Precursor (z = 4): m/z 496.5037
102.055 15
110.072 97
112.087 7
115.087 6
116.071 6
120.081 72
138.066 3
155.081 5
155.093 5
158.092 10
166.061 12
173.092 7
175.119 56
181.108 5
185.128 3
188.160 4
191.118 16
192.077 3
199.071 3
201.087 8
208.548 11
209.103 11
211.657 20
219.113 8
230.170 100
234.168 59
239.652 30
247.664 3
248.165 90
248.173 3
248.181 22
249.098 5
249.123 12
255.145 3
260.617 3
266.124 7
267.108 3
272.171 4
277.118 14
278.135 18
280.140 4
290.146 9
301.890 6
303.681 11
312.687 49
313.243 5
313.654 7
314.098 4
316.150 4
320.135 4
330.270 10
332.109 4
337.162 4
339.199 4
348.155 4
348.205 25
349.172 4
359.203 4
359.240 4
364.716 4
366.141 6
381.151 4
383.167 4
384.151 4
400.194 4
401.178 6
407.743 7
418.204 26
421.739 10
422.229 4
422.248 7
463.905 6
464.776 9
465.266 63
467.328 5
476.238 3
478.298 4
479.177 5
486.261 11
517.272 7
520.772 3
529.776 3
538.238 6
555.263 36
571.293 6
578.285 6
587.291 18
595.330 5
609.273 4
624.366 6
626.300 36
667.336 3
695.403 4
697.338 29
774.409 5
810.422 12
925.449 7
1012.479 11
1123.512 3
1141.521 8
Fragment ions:
- 175.119: y1 +R
- 290.146: y2 +D
- 418.204: y3 +Q
- 555.263: y4 +H
- 278.135: y4++
- 626.300: y5 +A
- 313.654: y5++
- 697.338: y6 +A
- 349.172: y6++
- 810.422: y7 +L
- 925.449: y8 +D
- 1012.479: y9 +S
- 1141.521: y10 +E
- 248.165: b2++ +[+229.1629]-KH
- 624.366: b3 +E
- 312.687: b3++
- 695.403: b4 +A
- 348.205: b4++
- 421.739: b5++ +F
- 486.261: b6++ +E
- 529.776: b7++ +S
- 587.291: b8++ +D
- 158.092: y1-NH3
- 400.194: y3-H2O
- 401.178: y3-NH3
- 538.238: y4-NH3
- 609.273: y5-NH3
- 1123.512: y10-H2O
- 478.298: b2-NH3
- 239.652: b2-NH3++
- 303.681: b3-H2O++
- 339.199: b4-H2O++
- 520.772: b7-H2O++
- 578.285: b8-H2O++
- 330.270: a1
- 467.328: a2
- 173.092: int. EA-CO
- 181.108: int. AH-CO
- 185.128: int. LA
- 191.118: int. AF-CO
- 201.087: int. EA
- 209.103: int. AH
- 219.113: int. AF
- 249.098: int. HE-H2O
- 249.123: int. FE-CO
- 266.124: int. HQ
- 267.108: int. HE
- 277.118: int. FE
- 280.140: int. AAH
- 314.098: int. ESD-H2O
- 316.150: int. SDL
- 332.109: int. ESD
- 337.162: int. AHQ
- 348.155: int. EAF
- 381.151: int. HQD
- 479.177: int. FESD
- 102.055: E immonium
- 110.072: H immonium
- 112.087: R-NH3 immonium
- 120.081: F immonium
- 230.170: cleaved tag
Proposed peptides:
- [+229.1629]-KHEAFESDLAAHQDR 0.98
PTMs: a TMT 6/10/11-plex tag on the N-terminus; Molecular formula: C82[13C]4H132N25[15N]O28; Precursor error: +2.4 ppm; Share of listed intensity explained: 75%; Backbone bonds with an ion: 13 of 14; Observed mass: 1981.986 Da; Order not shown by the fragments: K1-H2

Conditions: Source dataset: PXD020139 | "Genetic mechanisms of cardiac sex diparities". Taxon: Mus musculus. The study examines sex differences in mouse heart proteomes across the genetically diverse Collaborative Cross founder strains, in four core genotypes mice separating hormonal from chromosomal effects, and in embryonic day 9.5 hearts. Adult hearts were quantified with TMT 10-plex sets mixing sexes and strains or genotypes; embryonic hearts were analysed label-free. The protein sample was treated with trypsin for digestion. The measurements used Q Exactive HF as the mass spectrometer and HCD for fragmentation.